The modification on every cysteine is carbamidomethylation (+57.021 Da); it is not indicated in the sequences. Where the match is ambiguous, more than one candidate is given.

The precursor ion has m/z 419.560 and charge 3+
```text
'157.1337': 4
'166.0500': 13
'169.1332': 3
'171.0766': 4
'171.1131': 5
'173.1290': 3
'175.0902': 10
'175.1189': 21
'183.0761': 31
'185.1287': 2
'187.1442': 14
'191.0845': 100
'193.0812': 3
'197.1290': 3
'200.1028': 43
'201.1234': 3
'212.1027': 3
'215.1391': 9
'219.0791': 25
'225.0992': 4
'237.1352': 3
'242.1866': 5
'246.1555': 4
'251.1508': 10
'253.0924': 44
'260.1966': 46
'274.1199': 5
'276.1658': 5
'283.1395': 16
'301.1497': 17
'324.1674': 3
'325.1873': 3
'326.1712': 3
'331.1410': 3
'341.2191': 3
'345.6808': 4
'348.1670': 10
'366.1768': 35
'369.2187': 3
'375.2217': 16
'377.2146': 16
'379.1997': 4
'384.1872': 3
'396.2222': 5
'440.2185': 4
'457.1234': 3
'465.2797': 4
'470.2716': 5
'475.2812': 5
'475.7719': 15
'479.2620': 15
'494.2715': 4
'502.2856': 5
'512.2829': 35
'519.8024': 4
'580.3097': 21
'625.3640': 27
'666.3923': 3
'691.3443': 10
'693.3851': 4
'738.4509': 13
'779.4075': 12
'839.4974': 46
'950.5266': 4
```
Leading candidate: SMAQTLLHDLK, probability 0.99
Mods: none; Chemical formula: C54H93N15O17S; Calculated mass: 1255.6595 Da; Backbone bonds with an ion: 7 of 10; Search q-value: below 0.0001; Source protein: Sarcosine oxidase, gamma subunit family (SPO1747, Q5LSM0); Precursor neutral mass: 1255.658 Da; Order not shown by the fragments: S1-M2, A3-Q4, L10-K11
What each peak is:
a(2): 191.08
y(2): 260.20
y(7): 839.50
internal HD: 253.09
internal AQ: 200.10
y(4): 512.28
internal LHD: 366.18
y(5): 625.36
b(2): 219.08
internal AQT: 301.15
y(3): 375.22
internal AQT-18: 283.14
y(8)-17(2+): 475.77
internal LLHD: 479.26
internal TL-28: 187.14
y(6): 738.45
internal LH: 251.15
internal TL: 215.14
y(2)-18: 242.19
y(8)-18(2+): 475.28
internal TLLH: 465.28
internal HD-28: 225.10
y(4)-18: 494.27
y(9)(2+): 519.80
y(8)-17: 950.53
internal TL-18: 197.13
internal MAQ: 331.14

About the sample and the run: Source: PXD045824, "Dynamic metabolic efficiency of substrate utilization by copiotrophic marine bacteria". Organisms in this study: Alteromonas macleodii and Ruegeria pomeroyi DSS-3. Sample conditions: strain: DSS-3; material: cells; medium: acetate. The digesting enzyme was trypsin. For these measurements the instrument was Orbitrap Fusion.